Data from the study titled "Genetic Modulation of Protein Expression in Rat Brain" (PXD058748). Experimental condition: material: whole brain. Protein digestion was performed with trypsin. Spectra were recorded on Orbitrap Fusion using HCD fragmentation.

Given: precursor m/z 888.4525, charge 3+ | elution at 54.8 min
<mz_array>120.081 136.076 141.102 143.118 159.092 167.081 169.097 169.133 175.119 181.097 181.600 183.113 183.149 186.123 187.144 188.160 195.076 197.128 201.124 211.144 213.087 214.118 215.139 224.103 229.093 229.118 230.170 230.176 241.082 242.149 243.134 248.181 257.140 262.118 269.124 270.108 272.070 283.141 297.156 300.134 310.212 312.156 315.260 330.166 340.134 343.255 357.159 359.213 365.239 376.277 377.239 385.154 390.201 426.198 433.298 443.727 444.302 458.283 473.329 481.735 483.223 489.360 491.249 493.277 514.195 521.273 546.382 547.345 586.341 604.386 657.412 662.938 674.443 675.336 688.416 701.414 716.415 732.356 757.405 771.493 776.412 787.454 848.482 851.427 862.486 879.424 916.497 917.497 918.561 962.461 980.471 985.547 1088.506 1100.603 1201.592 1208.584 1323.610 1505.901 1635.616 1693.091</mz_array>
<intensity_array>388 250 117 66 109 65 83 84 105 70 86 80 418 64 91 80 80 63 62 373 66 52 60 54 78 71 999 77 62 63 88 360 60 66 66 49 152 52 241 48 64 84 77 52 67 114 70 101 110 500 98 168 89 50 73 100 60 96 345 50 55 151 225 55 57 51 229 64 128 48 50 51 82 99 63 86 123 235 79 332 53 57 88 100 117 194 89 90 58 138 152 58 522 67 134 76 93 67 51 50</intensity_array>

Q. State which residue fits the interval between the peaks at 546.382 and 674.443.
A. The gap comes to 128.061. The residue that fits is glutamine (Q), residue mass 128.059.

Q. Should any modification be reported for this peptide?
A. Yes - a TMT 6/10/11-plex tag on the N-terminus, oxidation on M11 and a TMT 6/10/11-plex tag on K19.

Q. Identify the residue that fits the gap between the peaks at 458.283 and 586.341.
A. Taking the difference yields 128.058, in agreement with glutamine (Q), residue mass 128.059.

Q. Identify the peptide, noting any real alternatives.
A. [TMT6plex]-EVQGNESDLFM[Oxidation]SYFPQGLK[TMT6plex] (0.99)

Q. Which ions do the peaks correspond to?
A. F immonium = 120.08; Y immonium = 136.08; intact tag = 230.17; internal PQG = 283.14; b1 = 359.21; y1 = 376.28; b2 = 458.28; y2 = 489.36; y3 = 546.38; b3 = 586.34; y4-17 = 657.41; y4 = 674.44; b5 = 757.41; y5 = 771.49; y6 = 918.56; b8 = 1088.51; b9 = 1201.59